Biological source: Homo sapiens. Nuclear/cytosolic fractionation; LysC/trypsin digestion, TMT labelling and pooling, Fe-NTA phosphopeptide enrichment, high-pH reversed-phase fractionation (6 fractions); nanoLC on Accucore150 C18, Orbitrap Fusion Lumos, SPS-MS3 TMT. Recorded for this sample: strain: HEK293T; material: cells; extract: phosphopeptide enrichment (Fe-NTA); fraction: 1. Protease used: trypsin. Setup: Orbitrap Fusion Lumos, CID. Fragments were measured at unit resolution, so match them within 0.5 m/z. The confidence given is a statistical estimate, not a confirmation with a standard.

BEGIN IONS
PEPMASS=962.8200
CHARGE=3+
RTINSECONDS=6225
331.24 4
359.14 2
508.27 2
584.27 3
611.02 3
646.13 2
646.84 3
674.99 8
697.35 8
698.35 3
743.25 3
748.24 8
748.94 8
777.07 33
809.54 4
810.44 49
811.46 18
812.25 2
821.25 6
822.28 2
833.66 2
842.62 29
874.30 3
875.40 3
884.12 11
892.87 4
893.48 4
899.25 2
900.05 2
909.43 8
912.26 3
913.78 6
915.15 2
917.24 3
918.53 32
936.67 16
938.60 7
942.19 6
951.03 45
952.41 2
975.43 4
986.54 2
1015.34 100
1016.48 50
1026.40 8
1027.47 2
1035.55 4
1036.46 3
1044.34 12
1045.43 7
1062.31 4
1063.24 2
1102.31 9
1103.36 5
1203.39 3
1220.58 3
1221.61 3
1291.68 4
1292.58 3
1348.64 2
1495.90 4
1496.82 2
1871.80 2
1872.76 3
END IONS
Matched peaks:
m/z 359.14: y3 +PSR
m/z 821.25: y7
m/z 918.53: y8 +P
m/z 1015.34: y9 +P
m/z 1102.31: y10 +S
m/z 1203.39: y11 +T
m/z 331.24: b1 +(tmt)-T
m/z 584.27: b4 +PGV
m/z 697.35: b5 +L
m/z 810.44: b6 +L
m/z 1035.55: b9 +PGA
m/z 1220.58: b12 +GGA
m/z 1291.68: b13 +A
m/z 1348.64: b14 +G
m/z 674.99: b14^2+
m/z 1495.90: b15 +F
m/z 748.24: b15^2+
m/z 777.07: b16^2+ +G
m/z 842.62: b17^2+ +M
m/z 892.87: b18^2+ +T
m/z 1871.80: b19 +S
m/z 936.67: b19^2+
m/z 884.12: b18-18^2+
m/z 698.35: b5 iso1
m/z 811.46: b6 iso1
m/z 822.28: y7 iso1
m/z 1016.48: y9 iso1
m/z 1036.46: b9 iso1
m/z 1103.36: y10 iso1
m/z 1292.58: b13 iso1
m/z 1496.82: b15 iso1
m/z 1872.76: b19 iso1
Candidate peptides:
* (tmt)-TPGVLLPGAGGAAGFGMTSPPPPTS(ph)PSR - 80%
* (tmt)-TPGVLLPGAGGAAGFGMTSPPPPT(ph)SPSR - 10%
* (tmt)-TPGVLLPGAGGAAGFGMTSPPPPTSPS(ph)R - 5%
The site of the modification is ambiguous.
Precursor neutral mass: 2885.438 Da